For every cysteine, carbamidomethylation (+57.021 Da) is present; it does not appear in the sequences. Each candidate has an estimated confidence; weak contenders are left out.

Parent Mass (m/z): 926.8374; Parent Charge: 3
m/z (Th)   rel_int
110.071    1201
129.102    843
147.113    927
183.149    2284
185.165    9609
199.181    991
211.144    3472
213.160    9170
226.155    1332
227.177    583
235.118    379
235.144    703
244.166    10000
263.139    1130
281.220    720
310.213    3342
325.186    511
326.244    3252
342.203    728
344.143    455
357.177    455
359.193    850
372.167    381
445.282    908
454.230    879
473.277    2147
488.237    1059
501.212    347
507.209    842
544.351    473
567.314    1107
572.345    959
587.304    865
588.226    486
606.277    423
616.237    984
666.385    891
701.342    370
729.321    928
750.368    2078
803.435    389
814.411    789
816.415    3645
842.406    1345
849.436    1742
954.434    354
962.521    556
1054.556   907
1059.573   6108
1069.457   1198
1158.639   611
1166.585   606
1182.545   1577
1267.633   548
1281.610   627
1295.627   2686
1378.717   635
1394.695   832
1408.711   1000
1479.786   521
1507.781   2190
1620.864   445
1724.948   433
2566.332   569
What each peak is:
- 147.11: y1+ +K
- 244.17: y2+ +P
- 359.19: y3+ +D
- 488.24: y4+ +E
- 587.30: y5+ +V
- 750.37: y6+ +Y
- 849.44: y7+ +V
- 962.52: y8+ +L
- 1059.57: y9+ +P
- 1158.64: y10+ +V
- 1724.95: y15+
- 2566.33: y22+
- 213.16: b2+ +IV
- 326.24: b3+ +L
- 1054.56: b9+
- 1507.78: b13+
- 1620.86: b14+ +L
- 129.10: y1-H2O+
- 226.16: y2-H2O+
- 185.17: a2+
- 1479.79: a13+
- 183.15: int(PL-CO)
- 199.18: int(LL-CO)
- 211.14: int(PL)
- 227.18: int(LL)
- 235.12: int(HP)
- 235.14: int(VY-CO)
- 263.14: int(VY)
- 310.21: int(LVP)
- 325.19: int(PLN)
- 342.20: int(LLD)
- 344.14: int(VED)
- 357.18: int(LNE)
- 372.17: int(SFH)
- 454.23: int(PLNE)
- 473.28: int(PLVY)
- 501.21: int(ESFH)
- 507.21: int(YVED)
- 567.31: int(PLNEL)
- 572.35: int(PLVYV)
- 666.39: int(PLNELV)
- 110.07: H immonium
Leading candidate: IVLLDESFHPLNELVPLVYVEDPK
Match confidence: 99%
Formula: C131H204N28O38
Calculated mass: 2777.4891 Da
Backbone bonds with an ion: 14 of 23
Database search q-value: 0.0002
Neutral mass: 2777.490 Da

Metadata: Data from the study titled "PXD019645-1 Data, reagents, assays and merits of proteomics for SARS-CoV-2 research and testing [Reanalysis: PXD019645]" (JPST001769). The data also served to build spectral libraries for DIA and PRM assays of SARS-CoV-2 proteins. Proteins were proteolysed with trypsin. What were the spectra measured on? Orbitrap Fusion Lumos.